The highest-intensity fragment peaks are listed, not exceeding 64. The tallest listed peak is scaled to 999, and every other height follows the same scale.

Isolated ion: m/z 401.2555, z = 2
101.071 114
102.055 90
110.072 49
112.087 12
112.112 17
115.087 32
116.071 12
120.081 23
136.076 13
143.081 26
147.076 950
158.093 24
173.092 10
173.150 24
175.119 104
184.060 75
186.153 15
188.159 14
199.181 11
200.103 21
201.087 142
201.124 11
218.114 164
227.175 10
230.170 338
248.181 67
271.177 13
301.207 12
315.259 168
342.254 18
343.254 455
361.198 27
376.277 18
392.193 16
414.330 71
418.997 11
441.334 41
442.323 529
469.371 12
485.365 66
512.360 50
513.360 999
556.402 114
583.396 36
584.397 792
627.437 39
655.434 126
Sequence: (tmt)-LAAVAAG - moderate, 70% or none of these - very weak, 30%
Explained peaks: {"int AA-CO": 115.087, "int AA": 143.081, "y2": 147.076, "y3-H2O": 200.103, "y3": 218.114, "cleaved tag": 230.170, "a1": 315.259, "b1": 343.254, "a4": 556.402, "b4": 584.397, "a5": 627.437, "b5": 655.434}

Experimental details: Sampled organism(s): Canis lupus familiaris. Recorded for this sample: material: cerebrospinal fluid; multiplexed groups: intervertebral disc herniation and healthy control, with pooled internal standard. The proteins underwent trypsin digestion. Data acquired on Q Exactive Plus.